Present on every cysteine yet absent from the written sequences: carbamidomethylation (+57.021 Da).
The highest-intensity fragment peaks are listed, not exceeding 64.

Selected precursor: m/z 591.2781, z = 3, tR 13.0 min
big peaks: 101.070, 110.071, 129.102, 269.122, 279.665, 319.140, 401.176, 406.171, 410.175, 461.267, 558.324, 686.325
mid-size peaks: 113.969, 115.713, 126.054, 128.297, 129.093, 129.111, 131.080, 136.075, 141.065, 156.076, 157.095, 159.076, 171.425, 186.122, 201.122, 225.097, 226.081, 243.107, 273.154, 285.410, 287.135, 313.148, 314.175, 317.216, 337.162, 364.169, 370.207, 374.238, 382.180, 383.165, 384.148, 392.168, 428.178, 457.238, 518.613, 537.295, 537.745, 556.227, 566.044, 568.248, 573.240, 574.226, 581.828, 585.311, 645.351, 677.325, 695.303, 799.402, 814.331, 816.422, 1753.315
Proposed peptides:
1. GTQNPSQDQGNSPSGKGL - 0.50
2. GTQNPSQDQGNSPSGKGI - 0.50
Measured neutral mass: 1770.812 Da
Peaks accounted for (best match): y3 317.216 | y4 374.238 | y5 461.267 | y6 558.324 | y6++ 279.665 | y7 645.351 | y9 816.422 | y14++ 686.325 | b2 159.076 | b3 287.135 | b4 401.176 | y7-H2O++ 314.175 | y9-NH3 799.402 | y14-H2O++ 677.325 | b2-H2O 141.065 | b3-H2O 269.122 | b4-H2O 383.165 | b4-NH3 384.148 | b7-H2O 695.303 | a2 131.080 | GK internal 186.122 | QN internal 243.107 | SGK internal 273.154 | PSQ internal 313.148 | PSGK internal 370.207 | PSQD internal 428.178 | Imm-Q 101.070

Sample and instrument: Taxonomy: Homo sapiens. Sample conditions: material: sperm; extract: acid-extracted protamines, gel bands of protamine 1 and 2. Digestion enzyme: chymotrypsin. Which instrument? Orbitrap Fusion Lumos.